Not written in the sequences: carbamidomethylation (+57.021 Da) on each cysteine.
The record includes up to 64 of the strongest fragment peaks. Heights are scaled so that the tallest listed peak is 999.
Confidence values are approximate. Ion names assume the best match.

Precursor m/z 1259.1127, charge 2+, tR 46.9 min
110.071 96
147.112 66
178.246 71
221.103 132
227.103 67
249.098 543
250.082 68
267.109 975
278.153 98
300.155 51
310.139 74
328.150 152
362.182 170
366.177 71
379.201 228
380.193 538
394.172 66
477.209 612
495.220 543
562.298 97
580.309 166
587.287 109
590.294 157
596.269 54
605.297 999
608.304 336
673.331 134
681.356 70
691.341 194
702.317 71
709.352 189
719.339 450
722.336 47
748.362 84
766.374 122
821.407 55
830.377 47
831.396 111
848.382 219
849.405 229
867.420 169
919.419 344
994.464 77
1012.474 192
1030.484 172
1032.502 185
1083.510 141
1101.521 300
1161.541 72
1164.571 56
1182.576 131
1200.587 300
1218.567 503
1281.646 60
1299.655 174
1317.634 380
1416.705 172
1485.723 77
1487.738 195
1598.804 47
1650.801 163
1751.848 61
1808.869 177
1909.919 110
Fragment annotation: 110.071 imm H, 147.112 y1, 227.103 int PE, 249.098 b2-H2O, 267.109 b2, 278.153 y2, 300.155 int GEI, 310.139 int PET-H2O, 328.150 int PET, 362.182 b3-H2O, 366.177 int HID, 379.201 y3, 380.193 b3, 477.209 b4-H2O, 495.220 b4, 580.309 a5, 587.287 y5-H2O, 590.294 b5-H2O, 605.297 y5, 608.304 b5, 681.356 a6, 691.341 b6-H2O, 702.317 y6-NH3, 709.352 b6, 719.339 y6, 748.362 b7-H2O, 766.374 b7, 830.377 y7-H2O, 848.382 y7, 849.405 b8-H2O, 867.420 b8, 919.419 y8, 1012.474 b9-H2O, 1030.484 b9, 1032.502 y9, 1083.510 b10-H2O, 1101.521 b10, 1161.541 y10, 1182.576 b11-H2O, 1200.587 b11, 1218.567 y11, 1281.646 b12-H2O, 1299.655 b12, 1317.634 y12, 1416.705 y13, 1485.723 b14, 1487.738 y14, 1598.804 b15, 1650.801 y15, 1751.848 y16, 1808.869 y17, 1909.919 y18
Proposed peptide: EHIDLTGTYAVVGEIAENPETMK
Confidence: 0.99
Molecular formula: C109H173N27O39S
Theoretical neutral mass: 2516.2105 Da
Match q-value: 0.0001
Observed mass: 2516.211 Da
Order taken from the database: E1-H2, P19-E20

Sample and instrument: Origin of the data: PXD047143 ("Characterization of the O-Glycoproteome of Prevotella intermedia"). Sample origin: Prevotella intermedia ATCC 25611 = DSM 20706. The sample: strain: ATCC 25611. The digest was prepared with trypsin. MS instrument: Orbitrap Fusion Lumos.